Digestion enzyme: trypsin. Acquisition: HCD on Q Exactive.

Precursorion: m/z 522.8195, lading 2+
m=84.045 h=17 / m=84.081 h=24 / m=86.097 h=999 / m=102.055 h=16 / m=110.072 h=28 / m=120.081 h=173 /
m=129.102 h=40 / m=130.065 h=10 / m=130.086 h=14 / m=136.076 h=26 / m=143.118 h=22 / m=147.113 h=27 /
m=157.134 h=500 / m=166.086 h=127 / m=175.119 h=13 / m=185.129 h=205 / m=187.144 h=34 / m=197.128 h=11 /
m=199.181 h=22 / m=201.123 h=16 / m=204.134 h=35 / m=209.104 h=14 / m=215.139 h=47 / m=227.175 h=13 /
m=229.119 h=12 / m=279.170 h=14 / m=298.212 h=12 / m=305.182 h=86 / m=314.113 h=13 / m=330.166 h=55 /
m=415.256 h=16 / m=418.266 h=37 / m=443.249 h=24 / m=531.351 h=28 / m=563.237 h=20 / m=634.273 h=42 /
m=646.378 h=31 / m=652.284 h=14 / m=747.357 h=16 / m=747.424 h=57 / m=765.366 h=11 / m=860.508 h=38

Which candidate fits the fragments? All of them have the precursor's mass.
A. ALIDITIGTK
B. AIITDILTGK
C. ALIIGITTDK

AIITDILTGK, candidate B. Per candidate, the matched b and y ions number 7 for A, 10 for B and 5 for C.

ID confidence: very high
Fragment ions: 147.113 -> y1 +K, 204.134 -> y2 +G, 305.182 -> y3 +T, 418.266 -> y4 +L, 531.351 -> y5 +I, 646.378 -> y6 +D, 747.424 -> y7 +T, 860.508 -> y8 +I, 185.129 -> b2 +AI, 298.212 -> b3 +I, 129.102 -> y1-H2O, 130.086 -> y1-NH3, 157.134 -> a2, 187.144 -> internal IT-CO, 197.128 -> internal IT-H2O, 199.181 -> internal II-CO, 201.123 -> internal DI-CO, 215.139 -> internal IT, 227.175 -> internal II, 229.119 -> internal DI, 330.166 -> internal ITD, 443.249 -> internal IITD, 84.081 -> imm. K-NH3, 86.097 -> imm. L/I